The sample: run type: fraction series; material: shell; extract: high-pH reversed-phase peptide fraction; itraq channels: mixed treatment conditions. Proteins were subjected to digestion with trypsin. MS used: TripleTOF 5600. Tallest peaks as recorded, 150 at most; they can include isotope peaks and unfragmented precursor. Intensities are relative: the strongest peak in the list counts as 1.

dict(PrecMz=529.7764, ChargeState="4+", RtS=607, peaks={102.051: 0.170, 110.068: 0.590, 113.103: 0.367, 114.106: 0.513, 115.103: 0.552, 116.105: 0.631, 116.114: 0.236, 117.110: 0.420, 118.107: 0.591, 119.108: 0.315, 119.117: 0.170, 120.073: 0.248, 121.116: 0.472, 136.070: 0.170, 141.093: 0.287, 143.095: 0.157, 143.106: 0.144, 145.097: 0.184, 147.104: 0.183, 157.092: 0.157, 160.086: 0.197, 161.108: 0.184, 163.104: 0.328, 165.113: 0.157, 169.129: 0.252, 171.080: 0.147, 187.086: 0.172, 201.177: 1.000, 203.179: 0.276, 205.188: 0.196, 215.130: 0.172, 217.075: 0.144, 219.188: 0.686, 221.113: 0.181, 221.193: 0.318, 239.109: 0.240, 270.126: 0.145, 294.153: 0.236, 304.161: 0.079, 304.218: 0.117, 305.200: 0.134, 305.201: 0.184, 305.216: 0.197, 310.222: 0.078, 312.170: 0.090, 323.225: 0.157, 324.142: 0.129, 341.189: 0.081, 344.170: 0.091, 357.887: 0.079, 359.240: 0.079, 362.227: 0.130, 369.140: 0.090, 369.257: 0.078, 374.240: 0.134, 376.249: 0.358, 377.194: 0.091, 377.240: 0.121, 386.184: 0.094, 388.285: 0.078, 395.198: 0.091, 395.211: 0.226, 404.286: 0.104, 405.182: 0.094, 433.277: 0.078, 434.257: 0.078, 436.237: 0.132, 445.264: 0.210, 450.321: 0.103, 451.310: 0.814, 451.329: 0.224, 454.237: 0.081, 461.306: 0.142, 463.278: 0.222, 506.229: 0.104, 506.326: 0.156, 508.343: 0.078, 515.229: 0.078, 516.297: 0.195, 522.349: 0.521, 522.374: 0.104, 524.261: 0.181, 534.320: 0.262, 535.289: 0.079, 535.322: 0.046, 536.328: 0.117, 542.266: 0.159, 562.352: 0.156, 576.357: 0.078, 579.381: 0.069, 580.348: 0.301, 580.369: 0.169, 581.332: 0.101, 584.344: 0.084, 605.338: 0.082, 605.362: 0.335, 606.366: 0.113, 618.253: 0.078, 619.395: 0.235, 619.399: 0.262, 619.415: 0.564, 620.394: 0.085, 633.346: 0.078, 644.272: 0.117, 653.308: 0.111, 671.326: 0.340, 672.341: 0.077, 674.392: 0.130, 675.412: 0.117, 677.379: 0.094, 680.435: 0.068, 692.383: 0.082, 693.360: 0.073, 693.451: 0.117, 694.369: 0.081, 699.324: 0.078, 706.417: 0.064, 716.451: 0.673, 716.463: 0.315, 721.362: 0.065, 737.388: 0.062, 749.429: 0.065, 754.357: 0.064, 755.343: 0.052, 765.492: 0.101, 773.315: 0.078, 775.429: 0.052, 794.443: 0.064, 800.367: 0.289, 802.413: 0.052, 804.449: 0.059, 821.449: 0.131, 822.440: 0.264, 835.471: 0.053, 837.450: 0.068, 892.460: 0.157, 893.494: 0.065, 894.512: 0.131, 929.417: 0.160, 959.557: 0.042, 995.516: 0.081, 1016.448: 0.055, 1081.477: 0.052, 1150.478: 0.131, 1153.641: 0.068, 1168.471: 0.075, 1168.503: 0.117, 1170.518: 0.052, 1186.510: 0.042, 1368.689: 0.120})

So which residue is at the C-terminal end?
Lysine, i.e. K.

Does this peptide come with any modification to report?
Yep: an iTRAQ 8-plex tag on K17.

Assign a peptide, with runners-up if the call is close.
1) GVHTFEEESTSPVPPAK[+304.2054] [99%]

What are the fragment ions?
110.068 (Imm-H) | 113.103 (tag reporter) | 114.106 (tag reporter) | 115.103 (tag reporter) | 116.105 (tag reporter) | 116.114 (tag reporter) | 117.110 (tag reporter) | 118.107 (tag reporter) | 119.108 (tag reporter) | 119.117 (tag reporter) | 121.116 (tag reporter) | 294.153 (b3) | 377.194 (b4-H2O) | 386.184 (int HTF) | 395.198 (b4) | 451.310 (y1) | 522.349 (y2) | 524.261 (b5-H2O) | 542.266 (b5) | 619.415 (y3) | 653.308 (b6-H2O) | 671.326 (b6) | 716.463 (y4) | 800.367 (b7) | 929.417 (b8) | 1016.448 (b9) | 1186.510 (b11-H2O)

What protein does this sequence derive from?
Ara h 8 allergen isoform (Ahy_Scaffold6g108211, B0YIU5), residues 2 to 18; the same sequence is also encoded elsewhere (other genes: 2).

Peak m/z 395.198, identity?
That peak, m/z 395.198, is b4: the first 4 residues (GVHT), charge 1+.

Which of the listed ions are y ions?
y1, y2, y3 and y4.

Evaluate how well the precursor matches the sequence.
The error is -1.2 ppm relative to the theoretical m/z of 529.7771.